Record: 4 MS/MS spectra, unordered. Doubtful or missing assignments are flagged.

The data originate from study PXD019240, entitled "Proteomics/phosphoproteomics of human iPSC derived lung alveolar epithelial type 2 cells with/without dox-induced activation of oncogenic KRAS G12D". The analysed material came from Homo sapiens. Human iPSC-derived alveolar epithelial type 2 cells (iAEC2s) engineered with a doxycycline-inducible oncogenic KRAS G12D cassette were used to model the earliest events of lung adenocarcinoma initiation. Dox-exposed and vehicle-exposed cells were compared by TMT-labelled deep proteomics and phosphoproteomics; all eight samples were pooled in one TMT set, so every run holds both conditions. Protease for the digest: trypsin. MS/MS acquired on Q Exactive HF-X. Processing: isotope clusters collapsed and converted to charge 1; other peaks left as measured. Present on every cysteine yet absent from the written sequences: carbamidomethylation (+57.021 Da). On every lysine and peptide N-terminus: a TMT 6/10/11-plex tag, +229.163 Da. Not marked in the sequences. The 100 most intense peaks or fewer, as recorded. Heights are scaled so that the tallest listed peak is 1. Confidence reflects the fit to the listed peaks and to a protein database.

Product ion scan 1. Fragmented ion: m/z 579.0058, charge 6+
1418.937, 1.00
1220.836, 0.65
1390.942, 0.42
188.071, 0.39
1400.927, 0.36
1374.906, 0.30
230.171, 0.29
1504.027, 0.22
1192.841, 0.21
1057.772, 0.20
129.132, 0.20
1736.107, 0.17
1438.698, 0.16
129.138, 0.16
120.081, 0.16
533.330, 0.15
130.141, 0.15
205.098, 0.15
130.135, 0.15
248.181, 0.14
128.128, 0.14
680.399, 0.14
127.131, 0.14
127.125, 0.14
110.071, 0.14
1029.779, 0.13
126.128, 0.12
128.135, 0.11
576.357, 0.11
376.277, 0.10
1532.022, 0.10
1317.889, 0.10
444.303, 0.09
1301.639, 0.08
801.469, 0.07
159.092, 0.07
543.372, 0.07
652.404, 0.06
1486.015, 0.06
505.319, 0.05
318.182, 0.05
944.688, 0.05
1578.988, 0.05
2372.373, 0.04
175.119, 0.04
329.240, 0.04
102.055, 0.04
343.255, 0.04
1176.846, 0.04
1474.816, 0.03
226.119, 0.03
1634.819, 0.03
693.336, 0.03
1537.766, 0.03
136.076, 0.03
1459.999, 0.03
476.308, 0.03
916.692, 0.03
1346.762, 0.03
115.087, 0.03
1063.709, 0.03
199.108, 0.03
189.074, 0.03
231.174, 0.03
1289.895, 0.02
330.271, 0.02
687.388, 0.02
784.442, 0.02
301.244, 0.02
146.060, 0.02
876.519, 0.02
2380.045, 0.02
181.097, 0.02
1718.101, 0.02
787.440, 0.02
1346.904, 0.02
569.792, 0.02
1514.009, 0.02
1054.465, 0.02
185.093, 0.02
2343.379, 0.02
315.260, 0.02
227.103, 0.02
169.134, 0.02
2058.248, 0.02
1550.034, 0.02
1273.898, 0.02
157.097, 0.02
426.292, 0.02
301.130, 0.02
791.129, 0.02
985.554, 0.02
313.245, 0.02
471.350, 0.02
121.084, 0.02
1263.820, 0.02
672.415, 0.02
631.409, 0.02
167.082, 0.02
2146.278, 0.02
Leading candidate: ITVEDSDKQLLKSPELPSPQAEK, 90%
PTMs: only the fixed ones; Calculated mass: 3467.9898 Da; Precursor mass error: +0.4 ppm; Matched intensity: 26%; Bond coverage: 14 of 22; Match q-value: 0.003; From protein: Mitochondrial disaggregase (CLPB, Q9H078); Organism: Homo sapiens
Fragment matches: imm. E at 102.055; reporter at 126.128; reporter at 127.125; reporter at 127.131; reporter at 128.128; reporter at 128.135; reporter at 129.132; reporter at 129.138; reporter at 130.135; reporter at 130.141; tag ion at 230.171; tag ion M+1 at 231.174; a1 at 315.260; b1 at 343.255; y1 at 376.277; b2-18 at 426.292; b2 at 444.303; y2 at 505.319; b3 at 543.372; y3 at 576.357; b4 at 672.415; y4-17 at 687.388; y5-17 at 784.442; b5 at 787.440; b15^3+ at 791.129; y5 at 801.469; y7 at 985.554; b8 at 1346.762; b9 at 1474.816; b12 at 2058.248

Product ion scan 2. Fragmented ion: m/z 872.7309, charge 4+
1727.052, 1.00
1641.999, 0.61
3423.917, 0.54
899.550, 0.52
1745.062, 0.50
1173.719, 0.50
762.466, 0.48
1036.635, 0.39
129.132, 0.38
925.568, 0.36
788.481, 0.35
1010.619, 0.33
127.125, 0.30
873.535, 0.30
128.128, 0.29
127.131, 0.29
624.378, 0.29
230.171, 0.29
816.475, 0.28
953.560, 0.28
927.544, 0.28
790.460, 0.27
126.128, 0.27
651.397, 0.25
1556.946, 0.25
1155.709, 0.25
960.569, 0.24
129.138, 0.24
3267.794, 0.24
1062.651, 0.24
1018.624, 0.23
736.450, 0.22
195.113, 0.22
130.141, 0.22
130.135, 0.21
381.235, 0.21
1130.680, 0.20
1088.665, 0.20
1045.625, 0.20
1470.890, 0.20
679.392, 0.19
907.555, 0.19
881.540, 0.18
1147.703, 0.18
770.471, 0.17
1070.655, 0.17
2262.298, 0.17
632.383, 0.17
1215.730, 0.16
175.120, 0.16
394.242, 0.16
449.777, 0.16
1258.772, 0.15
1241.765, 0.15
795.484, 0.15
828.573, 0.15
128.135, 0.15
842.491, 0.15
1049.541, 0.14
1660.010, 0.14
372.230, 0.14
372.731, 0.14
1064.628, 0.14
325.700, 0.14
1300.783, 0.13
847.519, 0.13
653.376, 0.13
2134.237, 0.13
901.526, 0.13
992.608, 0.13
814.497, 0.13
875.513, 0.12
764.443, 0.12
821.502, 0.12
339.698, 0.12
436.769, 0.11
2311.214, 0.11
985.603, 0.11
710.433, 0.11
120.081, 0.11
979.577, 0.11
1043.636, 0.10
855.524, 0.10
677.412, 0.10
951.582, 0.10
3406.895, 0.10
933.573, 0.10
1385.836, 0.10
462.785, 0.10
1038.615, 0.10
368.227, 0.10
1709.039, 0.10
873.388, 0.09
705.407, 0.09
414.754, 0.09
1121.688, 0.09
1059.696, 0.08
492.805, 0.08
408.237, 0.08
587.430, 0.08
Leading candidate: KIQASTM[Oxidation]AFKQMEQISQFLQAAER, 60% or KIQASTMAFKQM[Oxidation]EQISQFLQAAER, 25%
Localization is not certain.
From protein: Transgelin-2 (TAGLN2, P37802); Organism: Homo sapiens
Fragment matches for the first candidate: imm. F at 120.081; reporter at 126.128; reporter at 127.125; reporter at 127.131; reporter at 128.128; reporter at 128.135; reporter at 129.132; reporter at 129.138; reporter at 130.135; reporter at 130.141; y1 at 175.120; tag ion at 230.171; b1 at 587.430; b3 at 828.573; b11-18^2+ at 960.569; y9 at 1049.541; b6-17 at 1070.655; b8-64 at 1241.765; b13-64 at 2134.237; b14-64 at 2262.298

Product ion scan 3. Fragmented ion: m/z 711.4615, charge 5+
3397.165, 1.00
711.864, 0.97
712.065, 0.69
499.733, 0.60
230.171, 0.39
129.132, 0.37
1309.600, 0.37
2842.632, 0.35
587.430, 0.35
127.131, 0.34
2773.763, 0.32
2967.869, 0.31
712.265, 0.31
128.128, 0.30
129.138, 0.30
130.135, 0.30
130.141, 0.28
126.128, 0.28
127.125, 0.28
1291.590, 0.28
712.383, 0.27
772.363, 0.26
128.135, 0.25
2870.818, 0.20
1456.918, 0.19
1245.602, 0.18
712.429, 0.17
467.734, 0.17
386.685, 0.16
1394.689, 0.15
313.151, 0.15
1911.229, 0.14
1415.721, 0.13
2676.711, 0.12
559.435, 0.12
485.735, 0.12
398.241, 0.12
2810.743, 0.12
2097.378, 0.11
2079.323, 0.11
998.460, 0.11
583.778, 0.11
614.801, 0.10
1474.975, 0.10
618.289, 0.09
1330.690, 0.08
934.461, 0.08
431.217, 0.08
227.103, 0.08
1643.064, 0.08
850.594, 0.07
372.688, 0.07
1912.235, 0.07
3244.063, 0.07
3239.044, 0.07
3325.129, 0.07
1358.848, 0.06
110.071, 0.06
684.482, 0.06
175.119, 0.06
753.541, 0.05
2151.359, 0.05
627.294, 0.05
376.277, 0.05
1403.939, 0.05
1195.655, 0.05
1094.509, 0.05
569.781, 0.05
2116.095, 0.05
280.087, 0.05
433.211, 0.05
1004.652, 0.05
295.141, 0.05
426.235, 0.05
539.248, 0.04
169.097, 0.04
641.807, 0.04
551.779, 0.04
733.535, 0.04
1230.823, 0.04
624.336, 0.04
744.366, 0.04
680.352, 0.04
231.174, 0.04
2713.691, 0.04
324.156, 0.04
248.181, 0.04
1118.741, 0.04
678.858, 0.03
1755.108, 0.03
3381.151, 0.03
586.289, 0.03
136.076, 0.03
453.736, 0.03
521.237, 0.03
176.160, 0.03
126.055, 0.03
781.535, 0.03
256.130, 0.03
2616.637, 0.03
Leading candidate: KPPPPAKAPAPKPELIAAEKK, 99%
PTMs: only the fixed ones; Calculated mass: 3552.2712 Da; Precursor mass error: -0.0 ppm; Matched intensity: 32%; Bond coverage: 11 of 20; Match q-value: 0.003; From protein: CD2-associated protein (CD2AP, Q9Y5K6); Organism: Homo sapiens
Fragment matches: reporter at 126.128; reporter at 127.125; reporter at 127.131; reporter at 128.128; reporter at 128.135; reporter at 129.132; reporter at 129.138; reporter at 130.135; reporter at 130.141; tag ion at 230.171; tag ion M+1 at 231.174; y1 at 376.277; a1 at 559.435; b1 at 587.430; b2 at 684.482; y2 at 733.535; a3 at 753.541; b3 at 781.535; y5 at 1004.652; y7 at 1230.823; b7 at 1403.939; y9 at 1456.918; b8 at 1474.975; b10 at 1643.064; y11 at 1911.229; y11 M+1 at 1912.235; y13 at 2079.323; b12 at 2097.378

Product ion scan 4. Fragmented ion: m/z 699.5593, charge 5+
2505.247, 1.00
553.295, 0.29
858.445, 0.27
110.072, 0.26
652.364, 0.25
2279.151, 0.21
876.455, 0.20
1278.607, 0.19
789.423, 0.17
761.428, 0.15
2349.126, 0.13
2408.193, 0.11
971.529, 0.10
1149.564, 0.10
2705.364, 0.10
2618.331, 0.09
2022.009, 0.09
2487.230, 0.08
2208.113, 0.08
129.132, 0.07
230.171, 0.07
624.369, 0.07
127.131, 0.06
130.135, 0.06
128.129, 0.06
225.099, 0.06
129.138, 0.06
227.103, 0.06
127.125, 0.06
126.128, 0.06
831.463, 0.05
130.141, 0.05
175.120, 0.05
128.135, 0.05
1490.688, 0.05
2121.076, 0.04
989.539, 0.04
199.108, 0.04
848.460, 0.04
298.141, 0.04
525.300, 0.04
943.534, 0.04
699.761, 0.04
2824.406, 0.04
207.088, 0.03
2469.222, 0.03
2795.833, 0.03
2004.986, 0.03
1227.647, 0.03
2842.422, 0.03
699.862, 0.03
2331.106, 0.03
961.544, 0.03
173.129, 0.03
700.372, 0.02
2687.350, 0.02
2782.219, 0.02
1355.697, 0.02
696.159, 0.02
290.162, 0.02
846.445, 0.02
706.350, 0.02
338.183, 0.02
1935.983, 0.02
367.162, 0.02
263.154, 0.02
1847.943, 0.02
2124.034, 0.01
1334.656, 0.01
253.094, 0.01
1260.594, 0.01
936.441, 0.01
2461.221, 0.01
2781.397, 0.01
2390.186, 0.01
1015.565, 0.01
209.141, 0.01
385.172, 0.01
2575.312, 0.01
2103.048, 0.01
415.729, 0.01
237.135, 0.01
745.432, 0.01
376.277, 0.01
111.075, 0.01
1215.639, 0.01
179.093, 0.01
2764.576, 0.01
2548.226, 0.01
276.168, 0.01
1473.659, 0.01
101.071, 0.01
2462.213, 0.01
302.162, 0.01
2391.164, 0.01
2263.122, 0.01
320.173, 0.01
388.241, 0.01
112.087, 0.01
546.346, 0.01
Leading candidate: GEHVHSLPEASVSSKPDEGRTEQSSQTR, 99%
PTMs: only the fixed ones; Calculated mass: 3492.7599 Da; Precursor mass error: +0.1 ppm; Matched intensity: 87%; Bond coverage: 18 of 27; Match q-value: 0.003; From protein: OTU domain-containing protein 4 (OTUD4, Q01804); Organism: Homo sapiens
Fragment matches: imm. Q at 101.071; imm. H at 110.072; imm. H M+1 at 111.075; imm. R-17 at 112.087; reporter at 126.128; reporter at 127.125; reporter at 127.131; reporter at 128.129; reporter at 128.135; reporter at 129.132; reporter at 129.138; reporter at 130.135; reporter at 130.141; y1 at 175.120; internal PE-28 at 199.108; internal HS-18 at 207.088; internal HV-28 at 209.141; internal HS at 225.099; internal PE at 227.103; tag ion at 230.171; internal HV at 237.135; y2 at 276.168; internal PEA at 298.141; internal HSL-18 at 320.173; internal HSL at 338.183; internal PEAS at 385.172; a2 at 388.241; a3 at 525.300; b3 at 553.295; a4 at 624.369; b4 at 652.364; precursor-17^5+ at 696.159; y6 at 706.350; a5 at 761.428; b5 at 789.423; a6 at 848.460; b6-18 at 858.445; b6 at 876.455; y8 at 936.441; a7 at 961.544; b7-18 at 971.529; b7 at 989.539; y10 at 1149.564; b9 at 1215.639; y11-18 at 1260.594; y11 at 1278.607; b11-18 at 1355.697; y13-17 at 1473.659; y13 at 1490.688; y14 at 1847.943; y16-17 at 2004.986; y16 at 2022.009; y17 at 2121.076; y18 at 2208.113; y19 at 2279.151; y20-18 at 2390.186; y20 at 2408.193; y21-18 at 2487.230; y21 at 2505.247; y22 at 2618.331; y23-18 at 2687.350; y23 at 2705.364; y24-18 at 2824.406; y24 at 2842.422